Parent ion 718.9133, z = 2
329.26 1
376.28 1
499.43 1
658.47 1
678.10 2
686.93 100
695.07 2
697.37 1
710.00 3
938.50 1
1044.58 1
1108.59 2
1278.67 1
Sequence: (+229.16)-VGLSEM(+15.99)AQK(+229.16)
Est. probability: 0.90
Other possibilities: -
Formula: C56[13C]8H111N13[15N]2O19S
Calculated mass: 1435.8110 Da
Precursor mass error: +0.7 ppm
Protein: ATPase family gene 2 protein homolog A (AFG2A, Q8NB90)
Residues: 111-119
Order not fixed by the main ion series: G2-L3, S4-Q8
Ions assigned:
329.26 1 b1
376.28 1 y1
499.43 1 b3
658.47 1 none
678.10 2 none
686.93 100 none
695.07 2 none
697.37 1 none
710.00 3 parent-H2O^2+
938.50 1 y6
1044.58 1 b8-NH3
1108.59 2 none
1278.67 1 none

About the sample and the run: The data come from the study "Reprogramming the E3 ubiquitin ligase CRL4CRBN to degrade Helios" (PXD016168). The analysed material came from Homo sapiens. Sample conditions: run type: fraction series; strain: Jurkat; material: cells; health: T-cell acute lymphoblastic leukemia cell line; time: 4 hours; tmt channels: vehicle (DMSO) x3, ALV1 1 µM, ALV2 1 µM; fraction: 7. For digestion, trypsin was used. Measured on Orbitrap Fusion Lumos (CID). Expect fragment mass errors of up to 0.5 m/z.